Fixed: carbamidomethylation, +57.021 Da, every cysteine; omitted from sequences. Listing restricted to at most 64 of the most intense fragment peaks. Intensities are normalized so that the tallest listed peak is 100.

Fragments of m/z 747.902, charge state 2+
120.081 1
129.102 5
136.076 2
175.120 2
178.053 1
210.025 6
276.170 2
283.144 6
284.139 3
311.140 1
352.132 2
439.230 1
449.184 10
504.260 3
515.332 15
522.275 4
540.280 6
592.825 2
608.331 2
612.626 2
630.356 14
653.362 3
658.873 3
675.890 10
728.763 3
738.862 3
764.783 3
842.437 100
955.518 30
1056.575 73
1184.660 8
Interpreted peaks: 842.437: y8, 1056.575: y10, 955.518: y9, 515.332: y5, 630.356: y6, 1184.660: y11, 283.144: a2, 540.280: b4, 522.275: b4-H2O, 653.362: b5, 136.076: Imm-Y, 276.170: internal-FK, 175.120: y1, 592.825: y11^2, 311.140: b2, 439.230: b3, 120.081: Imm-F
Assignment: YFKTLPDDLAGVR
Confidence: almost certain, 99%
Chemical formula: C69H107N17O20; Monoisotopic mass: 1493.7878 Da; Backbone bonds with an ion: 7 of 12; Protein's organism: Chlamydomonas reinhardtii; Neutral mass: 1493.789 Da

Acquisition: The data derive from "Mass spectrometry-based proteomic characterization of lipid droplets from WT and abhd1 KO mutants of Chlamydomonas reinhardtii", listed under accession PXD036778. The origin of the sample is Chlamydomonas reinhardtii. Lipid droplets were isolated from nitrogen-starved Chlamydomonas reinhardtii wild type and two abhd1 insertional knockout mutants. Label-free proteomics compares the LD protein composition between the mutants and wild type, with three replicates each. The sample: material: isolated lipid droplets; treatment: nitrogen starvation; genotype: abhd1-2 knockout. Digested with trypsin. The measurements were made on Q Exactive HF.